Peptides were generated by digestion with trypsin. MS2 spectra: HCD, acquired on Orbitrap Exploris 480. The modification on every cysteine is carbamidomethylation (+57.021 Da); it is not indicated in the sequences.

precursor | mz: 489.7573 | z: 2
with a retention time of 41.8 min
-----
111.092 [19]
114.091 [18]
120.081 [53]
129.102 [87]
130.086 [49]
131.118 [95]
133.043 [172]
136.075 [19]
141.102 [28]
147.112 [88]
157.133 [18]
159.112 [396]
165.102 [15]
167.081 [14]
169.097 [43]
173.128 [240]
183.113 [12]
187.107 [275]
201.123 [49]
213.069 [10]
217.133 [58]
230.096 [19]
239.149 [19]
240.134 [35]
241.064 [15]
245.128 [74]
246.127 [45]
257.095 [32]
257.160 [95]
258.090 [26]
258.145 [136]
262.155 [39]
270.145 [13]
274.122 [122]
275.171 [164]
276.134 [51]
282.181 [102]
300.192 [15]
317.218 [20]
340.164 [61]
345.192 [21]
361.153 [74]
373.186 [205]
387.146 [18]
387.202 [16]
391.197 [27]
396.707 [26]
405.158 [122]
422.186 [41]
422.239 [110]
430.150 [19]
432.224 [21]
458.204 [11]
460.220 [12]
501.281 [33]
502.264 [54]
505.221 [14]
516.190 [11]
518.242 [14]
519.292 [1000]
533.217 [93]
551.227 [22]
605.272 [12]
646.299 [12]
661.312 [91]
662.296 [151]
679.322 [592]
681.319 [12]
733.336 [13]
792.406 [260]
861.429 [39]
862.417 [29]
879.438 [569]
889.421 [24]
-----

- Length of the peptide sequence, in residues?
  The peptide is 8 residues long.

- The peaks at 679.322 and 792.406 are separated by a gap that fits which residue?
  Here the gap is 113.084, a match for leucine or isoleucine (L/I) with its residue mass of 113.084.

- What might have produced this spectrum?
  VSICPFQK (0.99)

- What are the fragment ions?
  y4 519.292
y5 679.322
y7 879.438
a2 159.112
b2 187.107
y6 792.406
SI-CO internal 173.128
PFQ internal 373.186
C(cam) immonium 133.043
y2 275.171
y5-NH3 662.296
y2-NH3 258.145
CPF internal 405.158
IC internal 274.122
y3 422.239
b3-H2O 282.181
y2-H2O 257.160
CPFQ internal 533.217
y1 147.112
y1-H2O 129.102
SIC internal 361.153
PF internal 245.128
y5++ 340.164
PF-CO internal 217.133
y4-NH3 502.264
F immonium 120.081
FQ internal 276.134
SI internal 201.123
y1-NH3 130.086
IC-CO internal 246.127
b2-H2O 169.097
y7-H2O 861.429
y4-H2O 501.281
y7-NH3 862.417
y6++ 396.707
CP internal 258.090
a4 432.224
CP-CO internal 230.096
b3 300.192
ICPF internal 518.242
b4 460.220
SI-H2O internal 183.113
SICP internal 458.204

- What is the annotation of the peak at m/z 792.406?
  It is y6 at m/z 792.406: the last 6 residues (ICPFQK), charge 1+.

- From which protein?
  Napin embryo-specific (P09893, Brassica napus), residues 171 to 178 (not unique: other genes encoding it, 10).

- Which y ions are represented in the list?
  y1, y2, y3, y4, y5, y6 and y7.

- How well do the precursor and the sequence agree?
  m/z calculated: 489.7575. Resulting error: -0.4 ppm.